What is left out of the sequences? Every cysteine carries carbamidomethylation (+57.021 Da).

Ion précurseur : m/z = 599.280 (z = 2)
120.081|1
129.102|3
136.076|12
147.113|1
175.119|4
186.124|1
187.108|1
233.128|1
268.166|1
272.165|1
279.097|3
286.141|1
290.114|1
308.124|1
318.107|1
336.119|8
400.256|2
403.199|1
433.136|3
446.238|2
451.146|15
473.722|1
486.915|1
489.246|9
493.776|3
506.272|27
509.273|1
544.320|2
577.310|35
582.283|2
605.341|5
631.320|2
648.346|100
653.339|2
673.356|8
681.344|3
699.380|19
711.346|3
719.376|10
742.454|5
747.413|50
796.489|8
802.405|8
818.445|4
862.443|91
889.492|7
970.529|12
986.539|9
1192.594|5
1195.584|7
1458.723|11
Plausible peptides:
#1 DGYDVAAPYAR, 0.99
PTMs: none | Molecular formula: C53H76N14O18 | Calculated monoisotopic mass: 1196.5462 Da | Bond coverage: 6 of 10 | Observed mass: 1196.545 Da | Order not fixed by the main ion series: D1-Y3, P8-A10
Assigned peaks:
y1: 175.119
y4: 506.272
y5: 577.310
y6: 648.346
y7: 747.413
y8: 862.443
b3: 336.119
b4: 451.146
y4-NH3: 489.246
y6-NH3: 631.320
b3-H2O: 318.107
b4-H2O: 433.136
a3: 308.124
int YD: 279.097
int DVA: 286.141
int AAPY: 403.199
Y immonium: 136.076

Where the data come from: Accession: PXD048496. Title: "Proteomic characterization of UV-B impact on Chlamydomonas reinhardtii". The sample was obtained from Chlamydomonas reinhardtii. Sample details: material: cells, membrane-enriched pellet; treatment: UV-B; time: 16 h; medium: High Salt Medium. Digest: trypsin. Instrument = Q Exactive HF.